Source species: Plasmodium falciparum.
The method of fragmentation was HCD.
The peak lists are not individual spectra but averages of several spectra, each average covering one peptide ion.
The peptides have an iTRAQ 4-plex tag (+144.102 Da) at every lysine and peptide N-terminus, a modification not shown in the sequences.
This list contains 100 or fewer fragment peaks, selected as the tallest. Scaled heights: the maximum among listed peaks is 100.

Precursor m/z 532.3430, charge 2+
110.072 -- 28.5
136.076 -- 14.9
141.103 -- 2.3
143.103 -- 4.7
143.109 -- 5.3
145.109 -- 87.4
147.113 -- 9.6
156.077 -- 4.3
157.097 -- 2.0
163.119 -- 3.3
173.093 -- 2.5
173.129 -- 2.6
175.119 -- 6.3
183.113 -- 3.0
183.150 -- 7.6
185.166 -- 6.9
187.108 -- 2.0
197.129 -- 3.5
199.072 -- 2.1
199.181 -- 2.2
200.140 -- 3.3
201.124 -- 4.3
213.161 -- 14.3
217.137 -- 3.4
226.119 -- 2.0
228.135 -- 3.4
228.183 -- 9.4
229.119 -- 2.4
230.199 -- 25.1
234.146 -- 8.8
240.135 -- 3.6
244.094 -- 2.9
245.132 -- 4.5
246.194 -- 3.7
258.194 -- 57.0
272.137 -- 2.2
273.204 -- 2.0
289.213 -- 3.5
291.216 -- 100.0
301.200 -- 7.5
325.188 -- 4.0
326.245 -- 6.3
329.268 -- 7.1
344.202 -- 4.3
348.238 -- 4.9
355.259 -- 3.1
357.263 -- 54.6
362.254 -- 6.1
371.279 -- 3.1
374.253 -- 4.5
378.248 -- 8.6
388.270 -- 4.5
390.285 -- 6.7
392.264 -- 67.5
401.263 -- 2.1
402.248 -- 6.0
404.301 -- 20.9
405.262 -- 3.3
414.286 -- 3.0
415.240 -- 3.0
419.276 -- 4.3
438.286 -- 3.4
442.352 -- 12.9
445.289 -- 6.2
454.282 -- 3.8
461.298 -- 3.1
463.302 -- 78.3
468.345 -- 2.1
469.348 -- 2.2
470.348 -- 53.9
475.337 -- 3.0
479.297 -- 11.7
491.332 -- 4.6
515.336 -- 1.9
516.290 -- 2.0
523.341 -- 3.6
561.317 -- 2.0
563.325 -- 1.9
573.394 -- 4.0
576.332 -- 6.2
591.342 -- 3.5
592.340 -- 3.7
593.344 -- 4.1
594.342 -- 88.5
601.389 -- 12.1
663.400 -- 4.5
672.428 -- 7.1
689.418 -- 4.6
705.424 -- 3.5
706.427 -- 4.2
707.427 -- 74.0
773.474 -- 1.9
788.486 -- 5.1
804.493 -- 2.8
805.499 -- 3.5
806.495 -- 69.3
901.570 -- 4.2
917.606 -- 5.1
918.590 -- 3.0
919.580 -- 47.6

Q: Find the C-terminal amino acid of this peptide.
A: Lysine, symbol K.

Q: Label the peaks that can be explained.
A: 145.109: whole tag | 173.093: int AT | 185.166: int VL-CO | 213.161: int VL | 217.137: int LM-CO | 230.199: a1 | 245.132: int LM | 258.194: b1 | 273.204: y1-H2O | 291.216: y1 | 329.268: a2 | 344.202: int VLM | 357.263: b2 | 374.253: y2-H2O | 392.264: y2 | 415.240: int VLMA | 442.352: a3 | 445.289: y3-H2O | 463.302: y3 | 470.348: b3 | 523.341: precursor-H2O(2+) | 573.394: a4 | 576.332: y4-H2O | 594.342: y4 | 601.389: b4 | 672.428: b5 | 689.418: y5-H2O | 707.427: y5 | 773.474: b6 | 788.486: y6-H2O | 806.495: y6

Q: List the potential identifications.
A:
1) IVLMATK (prob. 99%)